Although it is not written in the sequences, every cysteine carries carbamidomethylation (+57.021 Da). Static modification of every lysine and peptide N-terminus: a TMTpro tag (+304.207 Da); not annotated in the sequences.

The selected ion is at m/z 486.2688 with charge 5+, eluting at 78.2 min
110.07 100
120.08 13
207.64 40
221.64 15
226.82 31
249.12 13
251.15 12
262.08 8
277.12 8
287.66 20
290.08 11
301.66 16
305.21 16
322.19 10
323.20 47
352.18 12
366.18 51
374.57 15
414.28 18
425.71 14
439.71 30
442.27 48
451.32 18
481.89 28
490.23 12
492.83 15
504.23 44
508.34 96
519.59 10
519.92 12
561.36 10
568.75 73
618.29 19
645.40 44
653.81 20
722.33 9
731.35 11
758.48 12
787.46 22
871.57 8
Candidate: HCEFEEVAHLLIHGK
Match confidence: 0.99
Calculated mass: 2426.3026 Da | Error: +2.1 ppm | Explained intensity: 85% | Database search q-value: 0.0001 | Residues whose order the peaks leave open: none
Matched peaks:
H immonium 110.07
F immonium 120.08
b1++ 221.64
int EF-CO 249.12
int HL 251.15
int CE-CO 262.08
int EF 277.12
int CE 290.08
b2++ 301.66
whole tag 305.21
int AHL 322.19
y3++ 323.20
b3++ 366.18
y7+++ 374.57
a1 414.28
b4++ 439.71
b1 442.27
y1 451.32
b9+++ 481.89
y6++ 492.83
b5++ 504.23
y2 508.34
b10+++ 519.59
b10+++ M+1 519.92
y7++ 561.36
b6++ 568.75
b7++ 618.29
y3 645.40
b8++ 653.81
b9++ 722.33
b3 731.35
y4 758.48
y5 871.57

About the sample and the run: The peptides result from digestion with trypsin. Acquisition instrument: Orbitrap Fusion Lumos.